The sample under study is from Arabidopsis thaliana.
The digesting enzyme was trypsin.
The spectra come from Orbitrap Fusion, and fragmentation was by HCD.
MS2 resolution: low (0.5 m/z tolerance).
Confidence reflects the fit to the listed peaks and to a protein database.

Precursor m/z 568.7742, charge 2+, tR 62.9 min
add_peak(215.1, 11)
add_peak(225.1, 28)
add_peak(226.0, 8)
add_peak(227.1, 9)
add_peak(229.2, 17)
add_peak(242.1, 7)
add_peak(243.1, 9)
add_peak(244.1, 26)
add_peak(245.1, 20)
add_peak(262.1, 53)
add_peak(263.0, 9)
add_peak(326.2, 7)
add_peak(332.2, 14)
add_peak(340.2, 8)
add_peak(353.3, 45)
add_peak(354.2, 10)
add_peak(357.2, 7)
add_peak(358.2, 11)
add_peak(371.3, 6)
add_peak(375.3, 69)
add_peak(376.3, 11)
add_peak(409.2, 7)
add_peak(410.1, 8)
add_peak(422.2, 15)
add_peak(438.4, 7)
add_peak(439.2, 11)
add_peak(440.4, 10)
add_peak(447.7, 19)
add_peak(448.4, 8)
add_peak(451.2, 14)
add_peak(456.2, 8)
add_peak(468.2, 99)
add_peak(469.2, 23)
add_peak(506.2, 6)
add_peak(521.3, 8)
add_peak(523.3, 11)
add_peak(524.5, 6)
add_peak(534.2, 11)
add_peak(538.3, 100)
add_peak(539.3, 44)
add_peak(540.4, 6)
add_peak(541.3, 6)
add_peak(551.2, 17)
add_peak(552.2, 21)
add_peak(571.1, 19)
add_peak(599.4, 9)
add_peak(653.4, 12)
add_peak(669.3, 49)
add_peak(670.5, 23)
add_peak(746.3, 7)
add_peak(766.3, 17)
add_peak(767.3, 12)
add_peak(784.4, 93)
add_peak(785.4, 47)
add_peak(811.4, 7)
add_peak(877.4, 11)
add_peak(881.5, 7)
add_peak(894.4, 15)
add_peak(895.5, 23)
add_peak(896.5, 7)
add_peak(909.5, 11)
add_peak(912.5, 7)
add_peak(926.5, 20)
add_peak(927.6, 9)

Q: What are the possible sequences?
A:
#1 [-17.0265]-QLQDMYLSR (0.99)

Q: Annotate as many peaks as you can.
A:
262.1: y2
375.3: y3
538.3: y4
669.3: y5
784.4: y6
912.5: y7
225.1: b2
353.3: b3
468.2: b4
599.4: b5
357.2: y3-H2O
521.3: y4-NH3
326.2: y5-H2O^2+
766.3: y6-H2O
894.4: y7-H2O
451.2: b4-NH3
354.2: b3 iso1
376.3: y3 iso1
469.2: b4 iso1
539.3: y4 iso1
670.5: y5 iso1
785.4: y6 iso1

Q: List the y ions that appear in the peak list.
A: y2, y3, y4, y5, y6 and y7.

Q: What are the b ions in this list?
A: b2, b3, b4 and b5.

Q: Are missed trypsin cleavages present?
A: The peptide contains none.

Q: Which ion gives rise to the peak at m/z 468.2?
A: m/z: 468.2 | Ion: b4 | Description: the first 4 residues (QLQD), charge 1+